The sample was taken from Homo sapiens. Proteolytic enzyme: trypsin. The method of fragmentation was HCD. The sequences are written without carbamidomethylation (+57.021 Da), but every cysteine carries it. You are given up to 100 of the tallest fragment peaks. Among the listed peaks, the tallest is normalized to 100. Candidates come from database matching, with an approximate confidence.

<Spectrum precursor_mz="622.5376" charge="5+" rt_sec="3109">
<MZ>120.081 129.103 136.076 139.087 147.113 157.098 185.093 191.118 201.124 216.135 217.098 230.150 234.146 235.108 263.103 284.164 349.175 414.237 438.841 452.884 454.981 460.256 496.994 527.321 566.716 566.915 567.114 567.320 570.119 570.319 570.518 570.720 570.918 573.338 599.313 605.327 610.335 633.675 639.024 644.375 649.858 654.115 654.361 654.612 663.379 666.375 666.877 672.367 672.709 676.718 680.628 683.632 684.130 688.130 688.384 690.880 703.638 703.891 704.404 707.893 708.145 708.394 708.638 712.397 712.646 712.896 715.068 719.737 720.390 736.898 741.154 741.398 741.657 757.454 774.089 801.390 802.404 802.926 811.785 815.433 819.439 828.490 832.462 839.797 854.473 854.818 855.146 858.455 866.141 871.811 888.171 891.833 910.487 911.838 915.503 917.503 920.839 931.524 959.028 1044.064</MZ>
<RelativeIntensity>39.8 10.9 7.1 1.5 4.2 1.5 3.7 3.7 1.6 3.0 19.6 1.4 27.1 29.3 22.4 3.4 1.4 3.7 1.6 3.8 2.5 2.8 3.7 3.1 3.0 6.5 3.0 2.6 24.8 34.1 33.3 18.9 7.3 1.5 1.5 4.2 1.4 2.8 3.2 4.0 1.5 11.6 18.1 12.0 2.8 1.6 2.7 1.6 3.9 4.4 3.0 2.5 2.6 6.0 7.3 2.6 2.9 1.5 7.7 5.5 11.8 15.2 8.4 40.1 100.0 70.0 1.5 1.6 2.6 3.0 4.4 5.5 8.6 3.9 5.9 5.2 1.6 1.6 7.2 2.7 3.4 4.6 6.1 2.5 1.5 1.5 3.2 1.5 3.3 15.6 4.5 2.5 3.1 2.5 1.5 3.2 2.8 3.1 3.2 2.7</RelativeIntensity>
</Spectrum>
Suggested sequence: FDPSTKIYEISNRWKLAQVQVQKDSK
Match confidence: 99%
Modified residues: none
Molecular formula: C140H222N38O42
Calculated monoisotopic mass: 3107.6404 Da
Precursor mass error: +3.6 ppm
Protein match: Exosome complex component 10 (EXOSC10, Q01780)
Residues: 711-736
Organism: Homo sapiens
Observed mass: 3107.652 Da
Order not fixed by the main ion series: F1-D2, P3-S4, S11-Q18, Q22-K23
Peak annotations: y1+ = 147.113 | y2+ = 234.146 | y3+ = 349.175 | y5+ = 605.327 | y6+ = 704.404 | y7+ = 832.462 | y8+ = 931.524 | y16+++ = 639.024 | y17+++ = 676.718 | y18+++ = 719.737 | y19+++ = 774.089 | y20+++ = 811.785 | y21+++ = 854.473 | y22+++ = 888.171 | y24^5 = 570.119 | b2+ = 263.103 | b23+++ = 920.839 | y1-H2O+ = 129.103 | y2-H2O+ = 216.135 | y7-NH3+ = 815.433 | a2+ = 235.108 | internal PSTK = 414.237 | internal PSTKI = 527.321 | immonium F = 120.081 | immonium Y = 136.076 | y24^5 isotope = 570.319 | y24^5 2nd isotope = 570.518 | y24^5 3rd isotope = 570.720